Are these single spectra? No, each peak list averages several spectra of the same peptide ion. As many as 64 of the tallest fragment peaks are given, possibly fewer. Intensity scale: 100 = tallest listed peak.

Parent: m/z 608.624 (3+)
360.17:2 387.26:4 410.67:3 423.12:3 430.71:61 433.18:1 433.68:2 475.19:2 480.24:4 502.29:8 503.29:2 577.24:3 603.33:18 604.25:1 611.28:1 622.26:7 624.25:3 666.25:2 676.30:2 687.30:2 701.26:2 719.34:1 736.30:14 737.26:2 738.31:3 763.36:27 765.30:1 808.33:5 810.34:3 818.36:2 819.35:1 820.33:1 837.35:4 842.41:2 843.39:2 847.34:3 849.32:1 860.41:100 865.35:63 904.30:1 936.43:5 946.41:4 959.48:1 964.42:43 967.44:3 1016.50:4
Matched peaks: [(387.26, "y3"), (502.29, "y4"), (603.33, "y5"), (763.36, "y6"), (860.41, "y7"), (430.71, "y7++"), (959.48, "y8"), (480.24, "y8++"), (1016.50, "y9"), (360.17, "b3"), (475.19, "b4"), (622.26, "b5"), (808.33, "b6"), (865.35, "b7"), (433.18, "b7++"), (964.42, "b8"), (842.41, "y7-H2O"), (843.39, "y7-NH3"), (604.25, "b5-H2O"), (847.34, "b7-H2O"), (946.41, "b8-H2O"), (837.35, "a7"), (936.43, "a8"), (423.12, "int C(cam)DF"), (503.29, "y4 isotope")]
Match: KAC(cam)DFWGVPC(cam)TDVLR
Conf.: confident
Modified residues: carbamidomethylation on C3 and carbamidomethylation on C10
Elemental formula: C80H122N22O23S2
Monoisotopic mass: 1822.8495 Da
Explained intensity: 88%
Bond coverage: 10 of 14

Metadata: The material is from Zea mays. The fragments were produced by CID.